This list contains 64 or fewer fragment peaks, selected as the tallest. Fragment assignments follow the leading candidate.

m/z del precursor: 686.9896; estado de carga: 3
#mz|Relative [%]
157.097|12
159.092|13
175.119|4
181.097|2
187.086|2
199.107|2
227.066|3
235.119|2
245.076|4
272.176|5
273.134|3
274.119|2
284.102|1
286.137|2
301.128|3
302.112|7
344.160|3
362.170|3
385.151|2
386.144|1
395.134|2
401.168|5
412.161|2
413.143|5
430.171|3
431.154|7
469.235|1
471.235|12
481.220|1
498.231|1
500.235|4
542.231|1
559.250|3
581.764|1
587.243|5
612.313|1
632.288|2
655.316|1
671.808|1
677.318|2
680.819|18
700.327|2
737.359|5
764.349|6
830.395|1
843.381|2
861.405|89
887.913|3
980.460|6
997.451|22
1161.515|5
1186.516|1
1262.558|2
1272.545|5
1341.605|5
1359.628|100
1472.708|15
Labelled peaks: y1 +R 175.119 | y7 677.318 | y8 +S 764.349 | y9 +P 861.405 | y11 +YH 1161.515 | y12 +T 1262.558 | y13 +P 1359.628 | y14 +I 1472.708 | b2 +GV 157.097 | b3 +E 286.137 | b4 +D 401.168 | b5 +W 587.243 | b6 +I 700.327 | y9-H2O 843.381 | y10-H2O 980.460 | y13-H2O 1341.605 | y13-NH3^2+ 671.808 | a5 559.250 | internal-PT-H2O 181.097 | internal-PT 199.107 | internal-ED-H2O 227.066 | internal-HP 235.119 | internal-ED 245.076 | internal-YH-CO 273.134 | internal-DW-CO 274.119 | internal-YH 301.128 | internal-DW 302.112 | internal-PTY-H2O 344.160 | internal-PTY 362.170 | internal-EDW-H2O 413.143 | internal-EDW 431.154 | Imm-W 159.092
Interpretation: GVEDWIPTYHPSGTSGAER (confidence 0.99)
Modifications: none | Chemical formula: C90H131N25O31 | Calculated monoisotopic mass: 2057.9443 Da | Error: +1.3 ppm | Share of listed intensity explained: 77% | Bonds covered: 11 of 18 | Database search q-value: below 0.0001 | Source protein: Uncharacterized protein (SMACR_07568, A0A8S9A0J0) | Protein positions: 2-20 | Protein's organism: Sordaria macrospora

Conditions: The sample originates from Sordaria macrospora. The sample: strain: R19027 (wild type); genotype: wild type; genome: PRJNA391581; material: mycelium; time: 7 days; medium: BMM liquid medium; method: trypsin digestion, pH 8. Proteins were proteolysed with trypsin.